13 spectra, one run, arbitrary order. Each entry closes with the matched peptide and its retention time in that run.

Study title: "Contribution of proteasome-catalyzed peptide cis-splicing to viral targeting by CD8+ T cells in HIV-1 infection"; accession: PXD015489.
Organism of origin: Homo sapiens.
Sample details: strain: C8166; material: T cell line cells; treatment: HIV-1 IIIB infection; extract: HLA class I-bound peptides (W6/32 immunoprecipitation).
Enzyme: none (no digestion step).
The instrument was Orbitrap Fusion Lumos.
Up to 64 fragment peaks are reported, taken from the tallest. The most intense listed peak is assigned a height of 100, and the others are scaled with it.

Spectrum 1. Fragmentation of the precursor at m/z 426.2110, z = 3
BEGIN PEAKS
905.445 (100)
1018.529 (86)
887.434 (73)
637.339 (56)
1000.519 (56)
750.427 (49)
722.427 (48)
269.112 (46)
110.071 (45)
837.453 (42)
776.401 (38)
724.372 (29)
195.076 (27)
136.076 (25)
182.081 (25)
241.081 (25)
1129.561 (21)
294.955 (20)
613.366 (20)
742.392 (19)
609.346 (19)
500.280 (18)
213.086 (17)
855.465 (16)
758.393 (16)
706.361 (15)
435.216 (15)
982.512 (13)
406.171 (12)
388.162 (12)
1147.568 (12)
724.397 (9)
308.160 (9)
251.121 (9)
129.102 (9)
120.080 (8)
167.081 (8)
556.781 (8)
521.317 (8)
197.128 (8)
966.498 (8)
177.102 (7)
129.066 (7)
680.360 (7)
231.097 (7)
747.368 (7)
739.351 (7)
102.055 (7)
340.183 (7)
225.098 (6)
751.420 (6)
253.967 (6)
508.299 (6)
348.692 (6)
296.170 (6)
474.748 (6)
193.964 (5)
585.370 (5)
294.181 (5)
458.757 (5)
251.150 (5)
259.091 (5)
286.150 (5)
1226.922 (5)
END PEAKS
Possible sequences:
* EELERTIHSY | 0.99
Marked peaks: 182.081 y1, 269.112 y2, 406.171 y3, 776.401 y6, 905.445 y7, 1018.529 y8, 340.183 y8+++, 1147.568 y9, 259.091 b2, 388.162 y3-H2O, 758.393 y6-H2O, 887.434 y7-H2O, 1000.519 y8-H2O, 1129.561 y9-H2O, 241.081 b2-H2O, 102.055 a1, 231.097 a2, 225.098 HS internal, 251.150 IH internal, 286.150 ER internal, 500.280 LERT internal, 508.299 RTIH internal, 110.071 immonium H, 136.076 immonium Y
Retention time: 32.0 min

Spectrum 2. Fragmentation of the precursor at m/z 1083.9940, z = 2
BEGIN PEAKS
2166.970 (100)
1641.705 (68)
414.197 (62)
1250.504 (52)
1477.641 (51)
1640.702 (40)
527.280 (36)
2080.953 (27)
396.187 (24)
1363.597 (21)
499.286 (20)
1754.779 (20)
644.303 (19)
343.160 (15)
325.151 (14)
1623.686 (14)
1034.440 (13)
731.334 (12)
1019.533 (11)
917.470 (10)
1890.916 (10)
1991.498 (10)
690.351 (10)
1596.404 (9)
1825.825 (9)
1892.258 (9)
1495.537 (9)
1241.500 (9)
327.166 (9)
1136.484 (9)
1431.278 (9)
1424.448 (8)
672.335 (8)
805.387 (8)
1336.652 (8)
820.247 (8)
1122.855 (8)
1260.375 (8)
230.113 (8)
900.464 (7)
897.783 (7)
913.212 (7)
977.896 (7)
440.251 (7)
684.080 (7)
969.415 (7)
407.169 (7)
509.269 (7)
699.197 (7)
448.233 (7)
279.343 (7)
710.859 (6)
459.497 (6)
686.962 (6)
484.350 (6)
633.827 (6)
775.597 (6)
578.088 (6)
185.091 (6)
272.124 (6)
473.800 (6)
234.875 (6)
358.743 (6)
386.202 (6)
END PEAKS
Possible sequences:
* SPSAAIYNIDTSSESPDHYL | 0.99
Marked peaks: 644.303 y5, 731.334 y6, 1034.440 y9, 1250.504 y11, 1363.597 y12, 1477.641 y13, 1640.702 y14, 185.091 b2, 272.124 b3, 343.160 b4, 414.197 b5, 527.280 b6, 917.470 b9, 1623.686 y14-NH3, 325.151 b4-H2O, 396.187 b5-H2O, 509.269 b6-H2O, 672.335 b7-H2O, 386.202 a5, 499.286 a6, 2166.970 p, 230.113 SAA internal, 327.166 PSAA internal, 440.251 PSAAI internal, 1641.705 y14 13C
Retention time: 63.2 min

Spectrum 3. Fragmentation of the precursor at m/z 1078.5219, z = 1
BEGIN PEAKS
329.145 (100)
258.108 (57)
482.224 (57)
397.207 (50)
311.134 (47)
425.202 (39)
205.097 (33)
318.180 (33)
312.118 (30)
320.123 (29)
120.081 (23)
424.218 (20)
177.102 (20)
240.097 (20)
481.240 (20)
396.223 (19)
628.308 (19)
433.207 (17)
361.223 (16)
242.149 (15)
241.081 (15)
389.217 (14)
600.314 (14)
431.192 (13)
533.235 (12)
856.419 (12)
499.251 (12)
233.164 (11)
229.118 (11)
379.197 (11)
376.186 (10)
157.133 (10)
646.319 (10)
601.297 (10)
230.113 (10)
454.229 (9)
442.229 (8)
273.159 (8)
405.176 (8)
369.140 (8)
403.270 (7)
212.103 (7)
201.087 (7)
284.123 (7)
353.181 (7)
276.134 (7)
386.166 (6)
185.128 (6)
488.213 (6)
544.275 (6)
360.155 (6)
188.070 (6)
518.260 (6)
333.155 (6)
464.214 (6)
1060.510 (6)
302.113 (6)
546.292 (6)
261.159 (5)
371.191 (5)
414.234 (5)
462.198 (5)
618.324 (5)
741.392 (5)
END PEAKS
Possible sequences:
* QEAIGFIDW | 0.99
Marked peaks: 205.097 y1, 320.123 y2, 433.207 y3, 258.108 b2, 329.145 b3, 442.229 b4, 499.251 b5, 646.319 b6, 302.113 y2-H2O, 424.218 b4-H2O, 425.202 b4-NH3, 481.240 b5-H2O, 482.224 b5-NH3, 628.308 b6-H2O, 741.392 b7-H2O, 856.419 b8-H2O, 230.113 a2, 414.234 a4, 618.324 a6, 1060.510 p-H2O, 157.133 AI-CO internal, 185.128 AI internal, 201.087 EA internal, 229.118 ID internal, 233.164 FI-CO internal, 242.149 AIG internal, 261.159 FI internal, 318.180 IGF internal, 371.191 EAIG internal, 376.186 FID internal, 389.217 AIGF internal, 120.081 immonium F
Retention time: 84.7 min

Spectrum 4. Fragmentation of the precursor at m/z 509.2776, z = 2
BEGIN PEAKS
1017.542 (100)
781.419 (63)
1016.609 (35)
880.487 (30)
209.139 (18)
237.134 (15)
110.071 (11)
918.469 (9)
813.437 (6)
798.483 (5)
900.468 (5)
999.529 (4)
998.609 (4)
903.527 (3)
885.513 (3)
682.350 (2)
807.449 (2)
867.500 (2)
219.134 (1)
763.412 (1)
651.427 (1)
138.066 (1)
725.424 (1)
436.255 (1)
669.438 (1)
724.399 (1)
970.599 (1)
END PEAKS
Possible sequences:
* HVGSRLYSV | 0.99
Marked peaks: 724.399 y6, 781.419 y7, 880.487 y8, 237.134 b2, 813.437 b7, 900.468 b8, 763.412 y7-H2O, 209.139 a2, 1017.542 p, 110.071 immonium H
Retention time: 30.4 min

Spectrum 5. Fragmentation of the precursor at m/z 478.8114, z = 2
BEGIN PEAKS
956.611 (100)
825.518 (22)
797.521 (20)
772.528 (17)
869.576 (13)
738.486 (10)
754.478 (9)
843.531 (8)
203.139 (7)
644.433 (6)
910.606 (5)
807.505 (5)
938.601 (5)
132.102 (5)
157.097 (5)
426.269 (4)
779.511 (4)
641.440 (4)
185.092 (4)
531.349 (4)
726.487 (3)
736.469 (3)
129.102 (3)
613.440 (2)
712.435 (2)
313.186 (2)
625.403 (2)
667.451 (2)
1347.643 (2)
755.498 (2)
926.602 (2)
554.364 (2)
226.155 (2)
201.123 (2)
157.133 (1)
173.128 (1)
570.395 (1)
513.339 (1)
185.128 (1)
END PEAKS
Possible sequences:
* SPKIKSLAI | 0.99
Marked peaks: 132.102 y1, 203.139 y2, 531.349 y5, 644.433 y6, 772.528 y7, 869.576 y8, 185.092 b2, 313.186 b3, 426.269 b4, 554.364 b5, 754.478 b7, 825.518 b8, 185.128 y2-H2O, 513.339 y5-H2O, 755.498 y7-NH3, 736.469 b7-H2O, 807.505 b8-H2O, 157.097 a2, 726.487 a7, 797.521 a8, 956.611 p, 667.451 PKIKSL internal
Retention time: 34.3 min

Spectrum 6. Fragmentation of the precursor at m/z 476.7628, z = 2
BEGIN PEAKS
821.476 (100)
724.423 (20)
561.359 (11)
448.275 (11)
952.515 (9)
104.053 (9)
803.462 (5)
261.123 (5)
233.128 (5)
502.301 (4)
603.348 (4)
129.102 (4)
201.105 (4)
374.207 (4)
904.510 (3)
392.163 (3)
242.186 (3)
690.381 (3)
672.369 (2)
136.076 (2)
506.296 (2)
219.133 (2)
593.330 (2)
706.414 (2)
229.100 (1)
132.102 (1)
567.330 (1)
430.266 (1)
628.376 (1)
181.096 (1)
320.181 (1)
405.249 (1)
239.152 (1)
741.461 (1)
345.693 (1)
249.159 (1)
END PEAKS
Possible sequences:
* MPYIKTSL | 0.99
Marked peaks: 132.102 y1, 219.133 y2, 320.181 y3, 448.275 y4, 561.359 y5, 724.423 y6, 821.476 y7, 229.100 b2, 392.163 b3, 430.266 y4-H2O, 706.414 y6-H2O, 803.462 y7-H2O, 201.105 a2, 952.515 p, 233.128 PY-CO internal, 242.186 IK internal, 261.123 PY internal, 374.207 PYI internal, 405.249 YIK internal, 502.301 PYIK internal, 506.296 YIKT internal, 603.348 PYIKT internal, 690.381 PYIKTS internal, 104.053 immonium M, 136.076 immonium Y
Retention time: 48.9 min

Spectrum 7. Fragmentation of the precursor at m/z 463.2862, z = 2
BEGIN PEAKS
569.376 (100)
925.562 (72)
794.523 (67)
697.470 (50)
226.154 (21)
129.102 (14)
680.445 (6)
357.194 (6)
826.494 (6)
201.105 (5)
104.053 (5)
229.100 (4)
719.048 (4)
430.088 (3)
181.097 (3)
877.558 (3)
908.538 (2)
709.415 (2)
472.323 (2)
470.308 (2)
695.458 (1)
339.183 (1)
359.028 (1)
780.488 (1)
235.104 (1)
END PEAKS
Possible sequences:
* MPKPVRVV | 0.99
Marked peaks: 472.323 y4, 569.376 y5, 697.470 y6, 794.523 y7, 229.100 b2, 357.194 b3, 709.415 b6, 680.445 y6-NH3, 339.183 b3-H2O, 201.105 a2, 925.562 p, 226.154 PK internal, 104.053 immonium M
Retention time: 29.8 min

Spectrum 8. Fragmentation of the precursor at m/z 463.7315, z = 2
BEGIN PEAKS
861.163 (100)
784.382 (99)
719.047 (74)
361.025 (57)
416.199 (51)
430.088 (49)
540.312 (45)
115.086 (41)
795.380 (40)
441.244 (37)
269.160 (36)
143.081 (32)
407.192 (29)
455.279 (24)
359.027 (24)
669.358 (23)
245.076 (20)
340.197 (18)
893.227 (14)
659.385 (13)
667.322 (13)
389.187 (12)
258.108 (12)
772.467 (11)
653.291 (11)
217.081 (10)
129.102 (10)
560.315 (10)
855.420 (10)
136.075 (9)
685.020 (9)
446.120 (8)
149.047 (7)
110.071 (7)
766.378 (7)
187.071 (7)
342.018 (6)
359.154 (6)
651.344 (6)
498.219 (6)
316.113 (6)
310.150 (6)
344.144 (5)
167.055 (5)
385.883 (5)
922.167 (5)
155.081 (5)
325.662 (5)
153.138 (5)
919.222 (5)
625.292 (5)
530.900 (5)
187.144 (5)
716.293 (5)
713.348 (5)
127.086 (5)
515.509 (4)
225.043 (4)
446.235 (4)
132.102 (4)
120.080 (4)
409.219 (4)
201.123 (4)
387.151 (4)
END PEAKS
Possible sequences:
* AADEVTAHL | 0.99
Marked peaks: 132.102 y1, 269.160 y2, 340.197 y3, 441.244 y4, 540.312 y5, 669.358 y6, 784.382 y7, 855.420 y8, 143.081 b2, 258.108 b3, 387.151 b4, 651.344 y6-H2O, 766.378 y7-H2O, 115.086 a2, 359.154 a4, 310.150 TAH internal, 316.113 ADE internal, 344.144 DEV internal, 409.219 VTAH internal, 110.071 immonium H
Retention time: 35.9 min

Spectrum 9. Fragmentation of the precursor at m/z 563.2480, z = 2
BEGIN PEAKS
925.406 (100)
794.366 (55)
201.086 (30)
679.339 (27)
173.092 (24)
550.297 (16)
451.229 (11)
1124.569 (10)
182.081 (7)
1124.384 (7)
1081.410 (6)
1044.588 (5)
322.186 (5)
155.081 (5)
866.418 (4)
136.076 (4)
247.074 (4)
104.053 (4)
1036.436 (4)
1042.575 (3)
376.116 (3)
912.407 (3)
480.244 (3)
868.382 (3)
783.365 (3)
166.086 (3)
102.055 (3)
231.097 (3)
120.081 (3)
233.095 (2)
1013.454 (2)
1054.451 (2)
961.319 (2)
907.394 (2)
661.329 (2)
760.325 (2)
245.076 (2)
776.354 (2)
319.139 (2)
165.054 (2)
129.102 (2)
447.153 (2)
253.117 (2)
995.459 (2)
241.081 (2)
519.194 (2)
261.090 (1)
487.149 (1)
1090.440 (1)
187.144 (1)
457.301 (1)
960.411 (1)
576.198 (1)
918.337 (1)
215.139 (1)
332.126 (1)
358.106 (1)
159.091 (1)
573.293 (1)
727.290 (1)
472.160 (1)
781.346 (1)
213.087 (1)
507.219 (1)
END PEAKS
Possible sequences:
* AEMDEVERF | 0.99
Marked peaks: 166.086 y1, 322.186 y2, 451.229 y3, 550.297 y4, 679.339 y5, 794.366 y6, 925.406 y7, 1054.451 y8, 201.086 b2, 332.126 b3, 447.153 b4, 576.198 b5, 960.411 b8, 661.329 y5-H2O, 776.354 y6-H2O, 907.394 y7-H2O, 1036.436 y8-H2O, 173.092 a2, 233.095 EM-CO internal, 245.076 DE internal, 247.074 MD internal, 261.090 EM internal, 358.106 EMD-H2O internal, 376.116 EMD internal, 102.055 immonium E, 104.053 immonium M, 120.081 immonium F
Apparently also in the isolation window: LTEYLSTHY, charge 2, m/z 563.77; its peaks: 182.081 y1, 215.139 b2, 319.139 y2, 507.219 y4, 783.365 y6, 912.407 y7, 1013.454 y8
Retention time: 45.1 min

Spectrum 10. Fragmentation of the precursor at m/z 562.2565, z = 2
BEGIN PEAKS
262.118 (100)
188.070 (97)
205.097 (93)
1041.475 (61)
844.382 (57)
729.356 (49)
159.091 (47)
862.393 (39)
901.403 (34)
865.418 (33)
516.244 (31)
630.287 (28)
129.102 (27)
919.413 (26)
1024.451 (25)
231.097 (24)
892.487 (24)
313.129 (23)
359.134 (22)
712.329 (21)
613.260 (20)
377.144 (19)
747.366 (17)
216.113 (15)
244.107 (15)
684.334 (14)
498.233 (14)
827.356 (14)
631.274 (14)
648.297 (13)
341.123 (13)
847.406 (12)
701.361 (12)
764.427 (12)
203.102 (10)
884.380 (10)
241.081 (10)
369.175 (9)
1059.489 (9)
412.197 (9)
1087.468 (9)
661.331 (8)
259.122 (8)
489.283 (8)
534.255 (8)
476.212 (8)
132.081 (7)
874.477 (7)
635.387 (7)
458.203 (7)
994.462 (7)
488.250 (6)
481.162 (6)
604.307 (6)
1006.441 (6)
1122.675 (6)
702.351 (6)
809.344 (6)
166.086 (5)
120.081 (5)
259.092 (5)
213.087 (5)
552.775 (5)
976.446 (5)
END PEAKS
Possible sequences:
* EEKFNVDGW | 0.99
Marked peaks: 205.097 y1, 262.118 y2, 377.144 y3, 476.212 y4, 865.418 y7, 994.462 y8, 259.092 b2, 534.255 b4, 648.297 b5, 747.366 b6, 862.393 b7, 919.413 b8, 244.107 y2-H2O, 359.134 y3-H2O, 458.203 y4-H2O, 847.406 y7-H2O, 976.446 y8-H2O, 241.081 b2-H2O, 369.175 b3-H2O, 516.244 b4-H2O, 630.287 b5-H2O, 631.274 b5-NH3, 729.356 b6-H2O, 844.382 b7-H2O, 901.403 b8-H2O, 231.097 a2, 489.283 KFNV internal, 120.081 immonium F, 159.091 immonium W
Retention time: 54.1 min

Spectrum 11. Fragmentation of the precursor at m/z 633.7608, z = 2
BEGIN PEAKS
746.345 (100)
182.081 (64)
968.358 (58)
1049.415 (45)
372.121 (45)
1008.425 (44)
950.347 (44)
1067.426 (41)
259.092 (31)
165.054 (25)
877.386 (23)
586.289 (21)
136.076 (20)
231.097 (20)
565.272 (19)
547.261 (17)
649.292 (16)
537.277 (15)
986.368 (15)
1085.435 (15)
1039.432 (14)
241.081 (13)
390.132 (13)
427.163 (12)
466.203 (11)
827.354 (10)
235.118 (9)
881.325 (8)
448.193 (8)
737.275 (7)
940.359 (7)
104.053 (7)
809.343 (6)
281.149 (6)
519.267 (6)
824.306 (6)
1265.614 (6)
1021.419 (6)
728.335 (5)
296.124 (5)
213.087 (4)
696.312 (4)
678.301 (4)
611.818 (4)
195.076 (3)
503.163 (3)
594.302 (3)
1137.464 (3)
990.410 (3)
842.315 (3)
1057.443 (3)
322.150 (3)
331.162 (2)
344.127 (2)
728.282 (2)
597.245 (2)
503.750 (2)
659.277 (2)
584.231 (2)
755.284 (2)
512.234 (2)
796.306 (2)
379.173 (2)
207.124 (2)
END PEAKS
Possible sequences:
* EEMMPHSGSVY | 0.99
Marked peaks: 182.081 y1, 281.149 y2, 512.234 y5, 649.292 y6, 746.345 y7, 877.386 y8, 1008.425 y9, 1137.464 y10, 259.092 b2, 390.132 b3, 755.284 b6, 842.315 b7, 986.368 b9, 1085.435 b10, 728.335 y7-H2O, 990.410 y9-H2O, 241.081 b2-H2O, 372.121 b3-H2O, 503.163 b4-H2O, 737.275 b6-H2O, 824.306 b7-H2O, 881.325 b8-H2O, 968.358 b9-H2O, 1067.426 b10-H2O, 231.097 a2, 1057.443 a10, 207.124 PH-CO internal, 235.118 PH internal, 322.150 PHS internal, 331.162 SGSV internal, 379.173 PHSG internal, 466.203 PHSGS internal, 565.272 PHSGSV internal, 104.053 immonium M, 136.076 immonium Y
Retention time: 38.7 min

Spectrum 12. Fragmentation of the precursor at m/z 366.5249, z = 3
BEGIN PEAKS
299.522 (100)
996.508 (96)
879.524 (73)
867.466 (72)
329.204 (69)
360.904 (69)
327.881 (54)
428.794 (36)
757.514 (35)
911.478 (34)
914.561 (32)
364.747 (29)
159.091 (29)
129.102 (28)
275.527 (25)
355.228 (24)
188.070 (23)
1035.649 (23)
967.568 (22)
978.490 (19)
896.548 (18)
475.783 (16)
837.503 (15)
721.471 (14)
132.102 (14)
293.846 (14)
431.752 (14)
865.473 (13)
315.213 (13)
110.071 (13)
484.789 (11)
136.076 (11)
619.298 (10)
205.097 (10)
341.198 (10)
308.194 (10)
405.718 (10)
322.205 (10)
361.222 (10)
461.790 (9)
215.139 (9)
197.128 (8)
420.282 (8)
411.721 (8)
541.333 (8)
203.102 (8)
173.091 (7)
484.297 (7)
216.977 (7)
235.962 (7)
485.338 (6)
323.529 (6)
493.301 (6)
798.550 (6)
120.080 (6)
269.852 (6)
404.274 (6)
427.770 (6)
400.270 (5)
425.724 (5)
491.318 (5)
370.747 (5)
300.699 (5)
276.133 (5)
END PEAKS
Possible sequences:
* TEARARHAW | 0.95
Marked peaks: 205.097 y1, 276.133 y2, 867.466 y7, 996.508 y8, 411.721 b7++, 425.724 y7-NH3++, 978.490 y8-H2O, 203.102 a2, 110.071 immonium H, 159.091 immonium W
Retention time: 24.3 min

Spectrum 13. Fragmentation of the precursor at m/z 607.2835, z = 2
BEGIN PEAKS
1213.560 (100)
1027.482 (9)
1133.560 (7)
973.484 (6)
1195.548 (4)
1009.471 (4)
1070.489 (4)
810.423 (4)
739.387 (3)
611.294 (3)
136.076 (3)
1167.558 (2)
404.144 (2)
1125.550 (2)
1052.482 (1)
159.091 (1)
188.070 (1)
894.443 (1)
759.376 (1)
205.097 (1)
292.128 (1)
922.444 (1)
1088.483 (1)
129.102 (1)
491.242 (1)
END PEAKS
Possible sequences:
* (pyro)-QEYAKRYSW | 0.99
Marked peaks: 205.097 y1, 292.128 y2, 611.294 y4, 739.387 y5, 810.423 y6, 973.484 y7, 404.144 b3, 759.376 b6, 922.444 b7, 1009.471 b8, 894.443 a7, 1213.560 p, 136.076 immonium Y, 159.091 immonium W
Retention time: 43.2 min